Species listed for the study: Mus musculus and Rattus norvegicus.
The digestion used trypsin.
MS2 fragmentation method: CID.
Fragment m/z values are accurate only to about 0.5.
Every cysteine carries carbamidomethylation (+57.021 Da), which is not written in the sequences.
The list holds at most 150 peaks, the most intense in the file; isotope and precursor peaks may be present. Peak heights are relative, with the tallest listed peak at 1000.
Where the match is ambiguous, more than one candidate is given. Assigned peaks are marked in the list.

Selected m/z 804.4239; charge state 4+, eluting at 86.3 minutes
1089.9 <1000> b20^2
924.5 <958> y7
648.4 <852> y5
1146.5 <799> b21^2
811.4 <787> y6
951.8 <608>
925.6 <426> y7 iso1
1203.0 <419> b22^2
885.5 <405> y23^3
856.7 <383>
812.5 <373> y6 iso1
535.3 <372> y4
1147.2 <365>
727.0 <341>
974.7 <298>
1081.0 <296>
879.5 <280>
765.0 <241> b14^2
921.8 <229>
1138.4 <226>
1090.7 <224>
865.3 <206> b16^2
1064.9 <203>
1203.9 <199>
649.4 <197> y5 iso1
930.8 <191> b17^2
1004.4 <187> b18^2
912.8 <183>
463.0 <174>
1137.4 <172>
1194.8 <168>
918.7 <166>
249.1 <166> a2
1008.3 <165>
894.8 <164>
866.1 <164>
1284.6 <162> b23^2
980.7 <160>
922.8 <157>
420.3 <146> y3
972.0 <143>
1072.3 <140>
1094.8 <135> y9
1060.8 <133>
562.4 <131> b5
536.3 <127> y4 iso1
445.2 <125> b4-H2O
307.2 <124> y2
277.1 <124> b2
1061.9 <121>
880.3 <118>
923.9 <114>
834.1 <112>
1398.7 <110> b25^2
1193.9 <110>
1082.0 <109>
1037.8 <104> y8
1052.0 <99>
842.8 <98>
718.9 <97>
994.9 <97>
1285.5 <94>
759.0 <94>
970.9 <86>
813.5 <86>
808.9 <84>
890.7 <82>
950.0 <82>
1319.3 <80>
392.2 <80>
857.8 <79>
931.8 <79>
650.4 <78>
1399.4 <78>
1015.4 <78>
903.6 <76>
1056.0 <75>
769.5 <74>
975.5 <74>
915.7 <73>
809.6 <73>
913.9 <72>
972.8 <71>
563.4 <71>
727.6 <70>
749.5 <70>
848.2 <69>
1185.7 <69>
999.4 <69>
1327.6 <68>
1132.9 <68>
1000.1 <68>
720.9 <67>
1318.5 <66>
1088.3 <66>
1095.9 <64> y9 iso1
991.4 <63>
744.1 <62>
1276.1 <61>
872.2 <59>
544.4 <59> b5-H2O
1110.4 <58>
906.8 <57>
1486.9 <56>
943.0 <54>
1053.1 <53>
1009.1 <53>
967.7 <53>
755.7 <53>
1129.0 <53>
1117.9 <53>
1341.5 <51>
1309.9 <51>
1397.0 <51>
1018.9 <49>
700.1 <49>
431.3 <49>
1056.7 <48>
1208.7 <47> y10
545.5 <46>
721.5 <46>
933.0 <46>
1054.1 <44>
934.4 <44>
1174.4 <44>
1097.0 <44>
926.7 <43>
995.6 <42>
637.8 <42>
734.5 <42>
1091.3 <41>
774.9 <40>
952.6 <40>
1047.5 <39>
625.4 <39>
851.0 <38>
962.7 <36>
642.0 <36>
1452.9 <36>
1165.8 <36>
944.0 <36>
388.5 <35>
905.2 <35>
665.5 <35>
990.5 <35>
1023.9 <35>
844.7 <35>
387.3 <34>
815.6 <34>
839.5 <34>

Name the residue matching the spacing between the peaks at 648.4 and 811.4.
Subtraction gives 163.0, which matches the residue mass of tyrosine (Y) (163.1).

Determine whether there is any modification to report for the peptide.
None.

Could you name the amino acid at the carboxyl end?
Lysine, K.

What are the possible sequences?
* YISVVPSSFIGHLQSLMFNGLLYIDLCK - 99%